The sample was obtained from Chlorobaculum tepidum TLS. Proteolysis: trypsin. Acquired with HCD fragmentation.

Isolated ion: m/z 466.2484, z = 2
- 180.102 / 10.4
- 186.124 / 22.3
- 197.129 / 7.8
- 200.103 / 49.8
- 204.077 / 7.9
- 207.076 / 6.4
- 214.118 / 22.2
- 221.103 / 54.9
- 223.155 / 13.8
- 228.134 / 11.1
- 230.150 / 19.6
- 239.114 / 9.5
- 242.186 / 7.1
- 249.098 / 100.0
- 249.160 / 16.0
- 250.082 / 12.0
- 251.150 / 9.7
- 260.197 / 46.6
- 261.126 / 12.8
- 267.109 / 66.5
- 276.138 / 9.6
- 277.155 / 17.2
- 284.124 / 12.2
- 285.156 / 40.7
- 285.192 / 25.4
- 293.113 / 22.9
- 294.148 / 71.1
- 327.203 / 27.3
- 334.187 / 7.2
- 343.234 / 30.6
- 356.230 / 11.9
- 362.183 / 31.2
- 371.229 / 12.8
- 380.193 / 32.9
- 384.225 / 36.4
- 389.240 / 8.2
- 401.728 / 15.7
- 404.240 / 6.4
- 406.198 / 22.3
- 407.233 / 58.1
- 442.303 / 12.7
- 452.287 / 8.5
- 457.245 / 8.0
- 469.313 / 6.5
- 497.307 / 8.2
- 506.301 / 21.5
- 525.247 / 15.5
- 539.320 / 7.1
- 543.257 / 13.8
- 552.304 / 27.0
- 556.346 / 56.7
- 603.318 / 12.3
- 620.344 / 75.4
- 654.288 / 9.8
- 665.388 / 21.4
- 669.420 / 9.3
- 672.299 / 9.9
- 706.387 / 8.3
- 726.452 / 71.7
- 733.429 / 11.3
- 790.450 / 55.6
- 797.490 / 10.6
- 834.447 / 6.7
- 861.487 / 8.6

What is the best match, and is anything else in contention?
EHIYEIK (confidence 0.99)

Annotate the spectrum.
[(260.197, "y2"), (389.240, "y3"), (552.304, "y4"), (665.388, "y5"), (401.728, "y6^2"), (267.109, "b2"), (380.193, "b3"), (543.257, "b4"), (672.299, "b5"), (242.186, "y2-H2O"), (371.229, "y3-H2O"), (249.098, "b2-H2O"), (362.183, "b3-H2O"), (525.247, "b4-H2O"), (654.288, "b5-H2O"), (239.114, "a2"), (457.245, "prec-H2O^2"), (406.198, "int. IYE")]

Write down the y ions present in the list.
y2, y3, y4, y5 and y6.